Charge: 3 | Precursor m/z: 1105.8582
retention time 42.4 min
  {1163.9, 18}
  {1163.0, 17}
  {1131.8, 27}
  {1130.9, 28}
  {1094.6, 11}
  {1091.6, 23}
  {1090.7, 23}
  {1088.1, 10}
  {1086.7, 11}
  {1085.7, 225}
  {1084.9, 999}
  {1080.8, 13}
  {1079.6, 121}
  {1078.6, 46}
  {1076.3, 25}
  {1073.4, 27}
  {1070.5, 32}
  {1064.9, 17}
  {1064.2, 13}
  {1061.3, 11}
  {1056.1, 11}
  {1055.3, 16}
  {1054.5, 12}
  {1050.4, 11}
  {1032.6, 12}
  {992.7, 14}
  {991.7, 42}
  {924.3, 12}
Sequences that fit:
1. VGTRC(+57.02)C(+57.02)TKPESERM(+15.99)PC(+71.04)TEDYLSLILNR [30%]
Measured neutral mass: 3314.553 Da
Ion assignments: 991.7 y8 | 992.7 y8 iso1

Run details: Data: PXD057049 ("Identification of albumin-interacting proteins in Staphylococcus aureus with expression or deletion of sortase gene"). Source species: Staphylococcus aureus. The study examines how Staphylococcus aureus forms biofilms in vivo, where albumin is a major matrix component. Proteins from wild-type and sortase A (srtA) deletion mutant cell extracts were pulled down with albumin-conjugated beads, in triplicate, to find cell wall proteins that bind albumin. Sample details: genotype: wild type; treatment: albumin bait; extract: albumin pull-down. The protease used was trypsin. Acquisition: CID on LTQ Orbitrap Elite. Fragment masses are of low resolution, good to about 0.5 m/z.